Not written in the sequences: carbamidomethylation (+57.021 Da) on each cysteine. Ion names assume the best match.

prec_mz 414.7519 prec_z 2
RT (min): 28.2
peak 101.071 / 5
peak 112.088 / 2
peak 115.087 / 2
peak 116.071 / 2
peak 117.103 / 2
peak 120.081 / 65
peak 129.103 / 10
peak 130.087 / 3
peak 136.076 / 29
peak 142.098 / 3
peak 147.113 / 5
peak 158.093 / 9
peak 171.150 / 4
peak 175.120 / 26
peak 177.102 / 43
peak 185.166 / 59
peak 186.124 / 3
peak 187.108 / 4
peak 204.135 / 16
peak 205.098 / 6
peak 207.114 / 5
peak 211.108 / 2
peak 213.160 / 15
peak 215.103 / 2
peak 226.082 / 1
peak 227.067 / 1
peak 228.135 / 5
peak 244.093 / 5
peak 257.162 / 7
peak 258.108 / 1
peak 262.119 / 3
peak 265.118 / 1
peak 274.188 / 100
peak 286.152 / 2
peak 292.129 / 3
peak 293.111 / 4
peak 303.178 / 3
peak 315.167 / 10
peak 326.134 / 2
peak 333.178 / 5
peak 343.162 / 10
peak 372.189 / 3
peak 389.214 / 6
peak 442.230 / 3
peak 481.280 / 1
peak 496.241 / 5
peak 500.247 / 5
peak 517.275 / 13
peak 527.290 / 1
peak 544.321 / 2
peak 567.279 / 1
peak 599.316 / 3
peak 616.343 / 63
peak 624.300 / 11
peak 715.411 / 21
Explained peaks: imm(Q) 101.071, imm(R-NH3) 112.088, y1-NH3 158.093, y1 175.120, a2 185.166, int(DV-CO) 187.108, b2 213.160, int(DV) 215.103, int(VQ) 228.135, int(QD) 244.093, y2-NH3 257.162, y2 274.188, int(VQD) 343.162, y3-NH3 372.189, y3 389.214, int(VVQD) 442.230, y4-NH3 500.247, y4 517.275, y5-NH3 599.316, y5 616.343, y6 715.411
First choice: IVVQDVR (0.99)
PTMs: none
Formula: C36H65N11O11
Monoisotopic mass: 827.4865 Da
Mass error: +3.3 ppm
Matched intensity: 59%
Source protein: Small ribosomal subunit protein bS16 (rpsP, A0AA87NPN6)
Residues: 20-26
Observed mass: 827.489 Da
Stretches of unproven order: none
Another precursor seems to contribute: GFGAYEGK/2 at m/z 414.70, with y1 147.113, y2 204.135, b2 205.098, b3 262.119, y3 333.178, y4 496.241, y5 567.279, y6 624.300

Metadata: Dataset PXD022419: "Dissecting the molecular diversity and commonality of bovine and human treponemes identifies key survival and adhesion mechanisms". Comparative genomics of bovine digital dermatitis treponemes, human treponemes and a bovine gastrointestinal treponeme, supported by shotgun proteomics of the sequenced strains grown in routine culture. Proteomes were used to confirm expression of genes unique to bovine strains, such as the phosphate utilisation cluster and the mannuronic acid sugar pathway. Proteins were subjected to digestion with trypsin. The mass spectrometer was Q Exactive.